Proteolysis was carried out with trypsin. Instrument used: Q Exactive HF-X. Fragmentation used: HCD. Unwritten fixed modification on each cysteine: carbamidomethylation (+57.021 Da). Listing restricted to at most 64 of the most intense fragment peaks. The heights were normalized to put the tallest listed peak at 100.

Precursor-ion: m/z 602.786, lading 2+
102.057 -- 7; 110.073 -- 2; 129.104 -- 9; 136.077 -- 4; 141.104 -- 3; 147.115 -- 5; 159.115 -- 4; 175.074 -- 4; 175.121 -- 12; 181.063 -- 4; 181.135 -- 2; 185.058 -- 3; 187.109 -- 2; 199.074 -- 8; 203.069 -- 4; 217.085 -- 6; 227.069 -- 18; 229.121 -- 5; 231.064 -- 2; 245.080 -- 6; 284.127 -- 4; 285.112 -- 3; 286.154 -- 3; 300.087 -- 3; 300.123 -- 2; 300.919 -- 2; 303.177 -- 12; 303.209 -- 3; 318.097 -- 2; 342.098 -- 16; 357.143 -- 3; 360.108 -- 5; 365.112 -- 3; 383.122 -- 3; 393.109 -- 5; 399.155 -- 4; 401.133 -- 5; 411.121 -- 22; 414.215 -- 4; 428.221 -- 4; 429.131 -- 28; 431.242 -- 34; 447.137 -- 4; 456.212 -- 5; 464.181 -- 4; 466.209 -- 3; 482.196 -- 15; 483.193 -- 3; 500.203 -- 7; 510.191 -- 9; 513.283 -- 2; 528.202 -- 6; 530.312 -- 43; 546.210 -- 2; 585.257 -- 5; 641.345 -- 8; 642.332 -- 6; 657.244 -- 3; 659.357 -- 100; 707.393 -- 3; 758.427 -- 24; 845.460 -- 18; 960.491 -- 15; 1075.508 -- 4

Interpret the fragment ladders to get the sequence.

The uncharged mass of the precursor at m/z 602.786 (2+) is 1203.557 Da.

The y ions, taken from the C-terminus, build up from water plus a proton (19.018):
y1 175.121: +156.103 = R
y3 431.242: +256.121 = a mass that would fit Q + Q
y4 530.312: +99.070 = V
y5 659.357: +129.045 = E
y6 758.427: +99.070 = V
y7 845.460: +87.033 = S
y8 960.491: +115.031 = D
y9 1075.508: +115.017 = D
The gap from the last y ion to the whole peptide (MH+) is 129.06, which corresponds to E

b ladder (N-terminus first), start = proton (1.007):
b2 245.080: +244.073 = a gap (could be D + E, or M(+15.99) + P, in either order)
b3 360.108: +115.028 = D
b4 447.137: +87.029 = S
b5 546.210: +99.073 = V

What the steps support is EDDSVEV{256.121}R; they leave the rest open.

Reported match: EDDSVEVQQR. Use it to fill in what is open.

QQ accounts for the 256.121 gap (calc. 256.117).
Total: 1203.537 Da calculated, 1203.557 Da from the precursor.

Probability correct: 99%
Annotation: y_1 at 175.12, y_3 at 431.24, y_4 at 530.31, y_5 at 659.36, y_6 at 758.43, y_7 at 845.46, y_8 at 960.49, y_9 at 1075.51, b_2 at 245.08, b_3 at 360.11, b_4 at 447.14, b_5 at 546.21, y_2-NH3 at 286.15, y_3-NH3 at 414.22, y_4-NH3 at 513.28, y_5-H2O at 641.35, y_5-NH3 at 642.33, b_2-H2O at 227.07, b_3-H2O at 342.10, b_4-H2O at 429.13, b_5-H2O at 528.20, b_6-H2O at 657.24, a_1 at 102.06, a_2 at 217.09, int SV-CO at 159.12, int DS-CO at 175.07, int DS-H2O at 185.06, int SV at 187.11, int DS at 203.07, int VE at 229.12, int DD at 231.06, int DDS-H2O at 300.09, int DDS at 318.10